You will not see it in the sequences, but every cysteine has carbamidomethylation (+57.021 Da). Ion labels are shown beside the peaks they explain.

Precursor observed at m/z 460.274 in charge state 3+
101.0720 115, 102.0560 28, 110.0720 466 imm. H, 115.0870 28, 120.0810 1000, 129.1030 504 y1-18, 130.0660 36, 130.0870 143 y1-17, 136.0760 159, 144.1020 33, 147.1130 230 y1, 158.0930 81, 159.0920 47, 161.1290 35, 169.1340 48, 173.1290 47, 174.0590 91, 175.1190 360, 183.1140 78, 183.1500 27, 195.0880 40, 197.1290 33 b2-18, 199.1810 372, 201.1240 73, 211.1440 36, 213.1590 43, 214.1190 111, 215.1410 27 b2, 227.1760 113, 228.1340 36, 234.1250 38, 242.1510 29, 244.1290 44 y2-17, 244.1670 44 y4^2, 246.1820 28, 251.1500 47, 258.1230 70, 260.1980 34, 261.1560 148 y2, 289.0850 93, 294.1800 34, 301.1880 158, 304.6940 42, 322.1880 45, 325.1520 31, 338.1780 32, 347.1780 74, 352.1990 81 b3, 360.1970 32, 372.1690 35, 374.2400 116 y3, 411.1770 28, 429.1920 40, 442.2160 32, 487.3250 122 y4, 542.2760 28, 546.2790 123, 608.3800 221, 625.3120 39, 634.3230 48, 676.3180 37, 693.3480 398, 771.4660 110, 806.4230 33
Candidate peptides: {"LTHVVDNIILNK": 0.99}
Modifications: none; From protein: Extracellular serine carboxypeptidase (scp, V5IQ13); Neutral mass: 1377.800 Da

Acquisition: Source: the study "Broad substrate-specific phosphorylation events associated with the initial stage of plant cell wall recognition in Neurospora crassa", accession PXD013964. Source organism: Neurospora crassa. The sample: strain: FGSC 2489; genotype: wild type; medium: Vogel's salts, pre-grown on 2% sucrose; treatment: cellobiose; dose: 0.5%; time: 2 minute. The proteins were cleaved with trypsin. Instrument for these spectra: Q Exactive.